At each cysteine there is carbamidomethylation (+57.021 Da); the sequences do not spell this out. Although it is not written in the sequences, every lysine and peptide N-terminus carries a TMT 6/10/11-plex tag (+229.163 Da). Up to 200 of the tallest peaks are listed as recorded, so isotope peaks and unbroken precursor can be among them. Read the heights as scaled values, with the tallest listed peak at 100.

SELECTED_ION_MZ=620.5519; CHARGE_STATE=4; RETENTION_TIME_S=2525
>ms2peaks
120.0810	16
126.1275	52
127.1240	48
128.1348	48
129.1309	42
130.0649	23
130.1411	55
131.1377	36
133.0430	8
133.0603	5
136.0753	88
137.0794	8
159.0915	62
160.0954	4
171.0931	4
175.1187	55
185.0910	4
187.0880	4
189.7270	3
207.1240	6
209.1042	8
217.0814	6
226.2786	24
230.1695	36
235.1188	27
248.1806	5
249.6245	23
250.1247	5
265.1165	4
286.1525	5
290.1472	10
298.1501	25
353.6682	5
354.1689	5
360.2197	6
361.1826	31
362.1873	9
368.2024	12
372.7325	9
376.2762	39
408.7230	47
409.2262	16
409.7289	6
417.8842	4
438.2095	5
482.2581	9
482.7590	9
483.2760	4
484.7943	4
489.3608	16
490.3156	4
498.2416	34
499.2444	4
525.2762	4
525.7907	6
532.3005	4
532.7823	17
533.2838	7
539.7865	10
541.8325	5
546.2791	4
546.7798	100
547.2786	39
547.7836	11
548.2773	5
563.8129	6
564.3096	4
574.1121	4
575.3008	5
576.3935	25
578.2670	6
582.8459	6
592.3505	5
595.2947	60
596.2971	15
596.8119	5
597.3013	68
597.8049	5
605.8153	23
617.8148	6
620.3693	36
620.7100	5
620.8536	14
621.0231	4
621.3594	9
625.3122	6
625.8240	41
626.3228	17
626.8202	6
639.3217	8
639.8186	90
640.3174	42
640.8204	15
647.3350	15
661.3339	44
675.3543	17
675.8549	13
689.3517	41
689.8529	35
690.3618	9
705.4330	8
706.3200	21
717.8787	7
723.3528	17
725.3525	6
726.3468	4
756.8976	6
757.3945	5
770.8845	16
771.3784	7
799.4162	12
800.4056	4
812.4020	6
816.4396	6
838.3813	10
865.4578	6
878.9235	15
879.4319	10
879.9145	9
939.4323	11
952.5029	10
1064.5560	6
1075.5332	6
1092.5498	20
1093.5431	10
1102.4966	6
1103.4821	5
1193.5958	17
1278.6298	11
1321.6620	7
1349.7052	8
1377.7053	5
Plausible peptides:
1) VSREDFEWVYTDQPHADR (very strong, 99%)
Elemental formula: C107[13C]4H160N29[15N]O35 | Intensity explained: 66% | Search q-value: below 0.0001 | Precursor neutral mass: 2478.178 Da
Marked peaks: 120.0810 -> immonium F | 126.1275 -> reporter | 127.1240 -> reporter | 128.1348 -> reporter | 129.1309 -> reporter | 130.1411 -> reporter | 131.1377 -> reporter | 136.0753 -> immonium Y | 137.0794 -> immonium Y isotope | 159.0915 -> immonium W | 160.0954 -> immonium W isotope | 175.1187 -> y1 | 207.1240 -> int(PH-CO) | 209.1042 -> int(HA) | 217.0814 -> int(TD) | 230.1695 -> cleaved tag | 235.1188 -> int(PH) | 249.6245 -> y4²⁺ | 250.1247 -> y4²⁺ isotope | 265.1165 -> int(YT) | 286.1525 -> int(RE) | 290.1472 -> y2 | 298.1501 -> y5²⁺ | 353.6682 -> y6-NH3²⁺ | 361.1826 -> y3 | 362.1873 -> y3 isotope | 408.7230 -> b5²⁺ | 409.2262 -> b5²⁺ isotope | 409.7289 -> b5²⁺ 2nd isotope | 482.2581 -> b6²⁺ | 482.7590 -> b6²⁺ isotope | 498.2416 -> y4 | 499.2444 -> y4 isotope | 546.7798 -> b7²⁺ | 547.2786 -> b7²⁺ isotope | 547.7836 -> b7²⁺ 2nd isotope | 578.2670 -> y5-NH3 | 595.2947 -> y5 | 596.2971 -> y5 isotope | 639.8186 -> b8²⁺ | 640.3174 -> b8²⁺ isotope | 640.8204 -> b8²⁺ 2nd isotope | 689.3517 -> b9²⁺ | 689.8529 -> b9²⁺ isotope | 706.3200 -> y6-NH3 | 723.3528 -> y6 | 770.8845 -> b10²⁺ | 799.4162 -> b5-NH3 | 812.4020 -> b11-H2O²⁺ | 816.4396 -> b5 | 838.3813 -> y7 | 878.9235 -> b12²⁺ | 879.4319 -> b12²⁺ isotope | 939.4323 -> y8 | 1064.5560 -> a7 | 1075.5332 -> b7-NH3 | 1092.5498 -> b7 | 1102.4966 -> y9 | 1278.6298 -> b8 | 1349.7052 -> a9 | 1377.7053 -> b9

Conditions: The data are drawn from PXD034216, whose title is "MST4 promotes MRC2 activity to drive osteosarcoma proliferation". Taxonomy: Homo sapiens. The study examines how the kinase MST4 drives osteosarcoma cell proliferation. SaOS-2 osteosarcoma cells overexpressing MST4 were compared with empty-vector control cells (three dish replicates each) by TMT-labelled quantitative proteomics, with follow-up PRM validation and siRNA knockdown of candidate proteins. Conditions of this sample: strain: SaOS-2; material: osteosarcoma cells; tmt mix: MST4 overexpression and empty vector control, three replicates each. The proteins underwent trypsin digestion. MS instrument: Orbitrap Fusion | fragmentation: HCD.